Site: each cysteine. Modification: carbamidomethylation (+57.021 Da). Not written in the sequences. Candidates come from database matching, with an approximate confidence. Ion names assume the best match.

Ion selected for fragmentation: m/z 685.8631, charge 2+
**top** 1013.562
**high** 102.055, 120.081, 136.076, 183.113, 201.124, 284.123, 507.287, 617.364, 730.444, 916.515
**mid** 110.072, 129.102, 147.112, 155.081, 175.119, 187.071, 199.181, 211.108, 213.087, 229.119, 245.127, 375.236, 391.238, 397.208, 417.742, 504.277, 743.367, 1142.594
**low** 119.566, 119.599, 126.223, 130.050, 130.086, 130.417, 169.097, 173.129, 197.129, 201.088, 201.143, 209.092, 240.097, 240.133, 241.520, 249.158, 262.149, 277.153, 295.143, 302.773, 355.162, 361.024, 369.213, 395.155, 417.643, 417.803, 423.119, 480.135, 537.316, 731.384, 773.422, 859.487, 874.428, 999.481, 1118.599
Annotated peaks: 175.119 [y1 +R]; 262.149 [y2 +S]; 375.236 [y3 +L]; 504.277 [y4 +E]; 617.364 [y5 +I]; 730.444 [y6 +I]; 859.487 [y7 +E]; 916.515 [y8 +G]; 1013.562 [y9 +P]; 507.287 [y9 2+]; 1142.594 [y10 +E]; 229.119 [b2 +EV]; 245.127 [y2-NH3]; 211.108 [b2-H2O]; 102.055 [a1]; 201.124 [a2]; 155.081 [internal PG]; 187.071 [internal GE]; 284.123 [internal EPG]; 397.208 [internal PGEI]
Candidates:
1. EVEPGEIIELSR	0.99
Modifications: none; Theoretical neutral mass: 1369.7089 Da; Matched intensity: 60%; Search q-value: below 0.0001

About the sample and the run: The biological source of the sample is Drosophila melanogaster. Conditions of this sample: material: flight muscle. Proteins were proteolysed with trypsin. The peptide ions were fragmented by HCD; the mass spectrometer was Q Exactive HF.